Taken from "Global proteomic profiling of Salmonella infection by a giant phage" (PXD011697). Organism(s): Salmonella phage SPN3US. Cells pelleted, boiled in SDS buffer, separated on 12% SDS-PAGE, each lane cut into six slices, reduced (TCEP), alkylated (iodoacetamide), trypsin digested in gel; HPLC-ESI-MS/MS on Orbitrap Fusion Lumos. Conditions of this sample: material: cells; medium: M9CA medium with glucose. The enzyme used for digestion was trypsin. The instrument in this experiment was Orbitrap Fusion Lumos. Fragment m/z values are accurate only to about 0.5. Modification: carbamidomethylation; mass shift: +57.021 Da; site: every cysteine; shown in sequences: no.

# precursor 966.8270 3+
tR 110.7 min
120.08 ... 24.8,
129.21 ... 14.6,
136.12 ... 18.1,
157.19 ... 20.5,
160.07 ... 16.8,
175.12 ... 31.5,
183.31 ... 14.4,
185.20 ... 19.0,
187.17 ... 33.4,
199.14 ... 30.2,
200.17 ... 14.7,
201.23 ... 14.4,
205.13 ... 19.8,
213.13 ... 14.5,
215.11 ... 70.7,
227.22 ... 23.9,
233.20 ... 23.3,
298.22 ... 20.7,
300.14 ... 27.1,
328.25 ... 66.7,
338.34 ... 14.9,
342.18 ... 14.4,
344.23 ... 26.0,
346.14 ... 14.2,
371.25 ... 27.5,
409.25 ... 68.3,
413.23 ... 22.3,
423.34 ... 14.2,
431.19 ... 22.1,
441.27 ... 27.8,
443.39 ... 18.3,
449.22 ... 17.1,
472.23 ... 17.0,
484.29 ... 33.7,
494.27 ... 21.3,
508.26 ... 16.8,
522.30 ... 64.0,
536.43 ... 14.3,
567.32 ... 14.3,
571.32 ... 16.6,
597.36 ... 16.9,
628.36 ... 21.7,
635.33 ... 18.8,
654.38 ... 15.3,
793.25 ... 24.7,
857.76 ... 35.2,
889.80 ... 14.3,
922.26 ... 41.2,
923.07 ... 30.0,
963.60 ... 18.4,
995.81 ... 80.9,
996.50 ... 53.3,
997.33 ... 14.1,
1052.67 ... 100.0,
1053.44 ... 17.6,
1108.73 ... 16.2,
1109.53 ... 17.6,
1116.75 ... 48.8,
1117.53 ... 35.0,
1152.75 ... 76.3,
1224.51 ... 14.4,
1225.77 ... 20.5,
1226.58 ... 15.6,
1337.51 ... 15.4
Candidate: no peptide assigned